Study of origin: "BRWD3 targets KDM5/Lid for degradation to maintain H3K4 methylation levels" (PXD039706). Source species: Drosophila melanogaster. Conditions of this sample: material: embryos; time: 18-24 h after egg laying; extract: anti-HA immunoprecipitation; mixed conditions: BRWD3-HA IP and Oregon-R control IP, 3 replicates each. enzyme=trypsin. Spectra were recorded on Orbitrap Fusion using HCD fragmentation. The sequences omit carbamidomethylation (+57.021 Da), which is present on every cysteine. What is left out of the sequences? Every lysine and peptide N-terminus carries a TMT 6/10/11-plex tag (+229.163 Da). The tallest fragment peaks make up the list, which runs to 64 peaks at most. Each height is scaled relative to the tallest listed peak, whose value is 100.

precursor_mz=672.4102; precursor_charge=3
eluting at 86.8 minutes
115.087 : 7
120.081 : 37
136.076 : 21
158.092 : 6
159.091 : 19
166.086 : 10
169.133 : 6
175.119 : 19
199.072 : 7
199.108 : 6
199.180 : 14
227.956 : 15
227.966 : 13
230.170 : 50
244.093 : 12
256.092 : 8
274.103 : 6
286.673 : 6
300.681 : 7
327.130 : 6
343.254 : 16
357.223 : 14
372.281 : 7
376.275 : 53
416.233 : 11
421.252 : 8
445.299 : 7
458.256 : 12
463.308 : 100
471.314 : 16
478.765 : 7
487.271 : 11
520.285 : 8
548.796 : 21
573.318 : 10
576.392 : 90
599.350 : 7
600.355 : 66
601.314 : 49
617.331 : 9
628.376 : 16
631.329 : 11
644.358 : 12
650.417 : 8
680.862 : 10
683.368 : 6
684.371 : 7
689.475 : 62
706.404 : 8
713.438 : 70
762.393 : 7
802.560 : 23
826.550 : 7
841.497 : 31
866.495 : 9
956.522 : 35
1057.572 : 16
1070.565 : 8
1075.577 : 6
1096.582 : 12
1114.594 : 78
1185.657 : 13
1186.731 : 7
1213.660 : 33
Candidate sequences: {"IQEIQDTGVILLSK": "high"}
Mods: only the fixed ones
Formula: C85[13C]8H161N19[15N]2O27
Precursor mass error: +0.4 ppm
Intensity explained: 61%
Backbone bonds with an ion: 13 of 13
Protein: Karst, isoform E (kst, A8JNJ6)
Position in protein: 2353-2366
Species: Drosophila melanogaster
Neutral mass: 2014.209 Da
Peaks accounted for: 376.275 -> y1, 463.308 -> y2, 576.392 -> y3, 689.475 -> y4, 802.560 -> y5, 343.254 -> b1, 471.314 -> b2, 600.355 -> b3, 713.438 -> b4, 841.497 -> b5, 956.522 -> b6, 1057.572 -> b7, 1114.594 -> b8, 1213.660 -> b9, 445.299 -> y2-H2O, 1096.582 -> b8-H2O, 244.093 -> QD internal, 256.092 -> DTG-H2O internal, 274.103 -> DTG internal, 230.170 -> cleaved tag